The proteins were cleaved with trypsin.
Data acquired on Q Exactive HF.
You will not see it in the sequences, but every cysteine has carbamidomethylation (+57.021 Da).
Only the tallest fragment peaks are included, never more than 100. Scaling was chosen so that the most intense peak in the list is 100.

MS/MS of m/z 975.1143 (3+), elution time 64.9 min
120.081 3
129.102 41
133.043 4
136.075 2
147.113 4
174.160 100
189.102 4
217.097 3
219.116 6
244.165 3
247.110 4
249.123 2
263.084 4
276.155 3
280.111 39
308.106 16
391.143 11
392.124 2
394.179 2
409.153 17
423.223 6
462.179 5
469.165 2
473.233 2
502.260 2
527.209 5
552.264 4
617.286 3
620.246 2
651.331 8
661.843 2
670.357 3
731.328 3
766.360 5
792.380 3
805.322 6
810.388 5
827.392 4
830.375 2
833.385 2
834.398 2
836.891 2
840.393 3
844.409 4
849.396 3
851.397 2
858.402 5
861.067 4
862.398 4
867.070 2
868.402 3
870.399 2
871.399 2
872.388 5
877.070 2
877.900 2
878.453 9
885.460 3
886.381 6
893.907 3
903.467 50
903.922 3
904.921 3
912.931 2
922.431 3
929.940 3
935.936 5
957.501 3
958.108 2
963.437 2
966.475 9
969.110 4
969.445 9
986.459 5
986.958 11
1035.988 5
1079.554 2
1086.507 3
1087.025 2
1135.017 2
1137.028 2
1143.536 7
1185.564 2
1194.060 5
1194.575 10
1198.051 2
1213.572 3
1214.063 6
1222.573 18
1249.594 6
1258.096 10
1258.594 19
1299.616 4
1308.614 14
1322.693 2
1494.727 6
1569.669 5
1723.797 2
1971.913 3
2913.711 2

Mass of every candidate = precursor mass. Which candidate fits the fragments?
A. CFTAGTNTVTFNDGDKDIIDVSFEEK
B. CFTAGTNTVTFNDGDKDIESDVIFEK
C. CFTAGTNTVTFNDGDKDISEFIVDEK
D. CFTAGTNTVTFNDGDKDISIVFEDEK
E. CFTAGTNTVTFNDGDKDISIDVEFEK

The answer is E. b and y ion matches: 23 for A, 23 for B, 22 for C, 23 for D and 25 for E.

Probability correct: 99%
Assignments:
129.102  y_1-18
280.111  a_2
1258.594  y_23^2+i
1222.573  y_22^2
409.153  b_3
308.106  b_2
1308.614  y_24^2
391.143  b_3-18
986.958  y_17^2+i
1194.575  y_10
1258.096  y_23^2
969.445  prec-17^3
966.475  y_8
651.331  y_5
1143.536  y_20^2
1214.063  y_22-17^2
1494.727  y_13
423.223  y_3
935.936  y_16^2
1035.988  y_18^2
462.179  b_4-18
766.360  y_6
1194.060  y_21^2
986.459  y_17^2
969.110  prec-18^3
1299.616  y_24-18^2
862.398  y_15^2
147.113  y_1
133.043  a_1
552.264  y_4
1971.913  y_17
276.155  y_2
120.081  imm. F
1213.572  y_22-18^2
1086.507  y_19^2
1079.554  y_9
620.246  b_6-18
1135.017  y_20-17^2
249.123  int FT
661.843  y_11^2
1723.797  y_15